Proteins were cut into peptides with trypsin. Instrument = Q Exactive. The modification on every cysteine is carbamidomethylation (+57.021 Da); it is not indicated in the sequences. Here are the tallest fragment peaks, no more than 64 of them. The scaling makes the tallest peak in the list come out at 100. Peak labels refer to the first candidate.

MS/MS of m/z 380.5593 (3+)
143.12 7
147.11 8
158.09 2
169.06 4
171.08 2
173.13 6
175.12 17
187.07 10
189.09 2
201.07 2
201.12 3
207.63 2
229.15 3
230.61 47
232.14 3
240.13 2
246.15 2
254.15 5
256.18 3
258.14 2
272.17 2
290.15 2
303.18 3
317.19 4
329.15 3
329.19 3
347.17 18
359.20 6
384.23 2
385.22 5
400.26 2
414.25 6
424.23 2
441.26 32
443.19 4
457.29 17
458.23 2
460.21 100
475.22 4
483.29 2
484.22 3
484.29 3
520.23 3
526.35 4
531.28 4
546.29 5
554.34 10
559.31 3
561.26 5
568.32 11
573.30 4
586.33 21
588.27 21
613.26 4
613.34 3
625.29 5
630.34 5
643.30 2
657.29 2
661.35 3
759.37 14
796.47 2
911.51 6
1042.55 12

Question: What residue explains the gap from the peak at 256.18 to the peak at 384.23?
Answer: The distance between the peaks is 128.05, which fits the residue mass of glutamine (Q), 128.06.

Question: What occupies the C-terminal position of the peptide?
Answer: Lysine, i.e. K.

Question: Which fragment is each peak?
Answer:
  147.11 y1 +K
  400.26 y3 +PR
  457.29 y4 +G
  229.15 y4^2
  586.33 y5 +E
  256.18 b2 +RV
  384.23 b3 +Q
  441.26 b4 +G
  554.34 b5 +L
  568.32 y5-H2O
  424.23 b4-NH3
  526.35 a5

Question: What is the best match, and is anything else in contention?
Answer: RVQGLEGPRK
Estimated probability: 99%